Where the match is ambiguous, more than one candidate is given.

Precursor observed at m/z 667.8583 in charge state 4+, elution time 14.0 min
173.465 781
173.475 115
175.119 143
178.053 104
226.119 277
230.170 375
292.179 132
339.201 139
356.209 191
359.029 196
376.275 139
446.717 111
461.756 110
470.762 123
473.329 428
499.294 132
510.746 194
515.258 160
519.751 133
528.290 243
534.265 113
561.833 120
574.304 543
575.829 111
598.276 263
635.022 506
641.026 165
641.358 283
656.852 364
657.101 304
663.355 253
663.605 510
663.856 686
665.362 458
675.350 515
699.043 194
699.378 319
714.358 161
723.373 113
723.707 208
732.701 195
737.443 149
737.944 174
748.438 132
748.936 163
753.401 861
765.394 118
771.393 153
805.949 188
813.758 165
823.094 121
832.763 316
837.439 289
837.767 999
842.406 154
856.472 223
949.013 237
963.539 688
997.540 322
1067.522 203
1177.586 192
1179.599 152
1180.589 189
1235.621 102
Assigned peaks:
- y1, 376.275
- y2, 473.329
- y9^2, 737.443
- y10^2, 805.949
- y11^2, 856.472
- y13^2, 949.013
- y14^2, 997.540
- y14^3, 665.362
- y15^3, 699.043
- b4, 574.304
- b5, 675.350
- p-H2O^4, 663.355
- p-NH3^4, 663.605
- whole tag, 230.170
- p-NH3^4+i, 663.856
- y15^3+i, 699.378
- y9^2+i, 737.944
Suggested sequence: [+229.1629]-SAGETPGQTDTTGQQQK[+229.1629]PK[+229.1629] with a sodium ion in place of a proton (+21.982 Da); the site is not settled (40%)
Measured neutral mass: 2667.404 Da

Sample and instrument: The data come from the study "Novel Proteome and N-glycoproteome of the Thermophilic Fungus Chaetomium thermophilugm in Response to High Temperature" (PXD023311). The analysed material came from Thermochaetoides thermophila. Recorded for this sample: strain: CGMCC 3.17990; material: mycelium; medium: CCM medium; time: 3 days growth; temperature: 30, 50 and 55 °C mixed in one TMT set; fraction: 1. Proteins were subjected to digestion with trypsin. Fragmentation: HCD; instrument: Q Exactive Plus.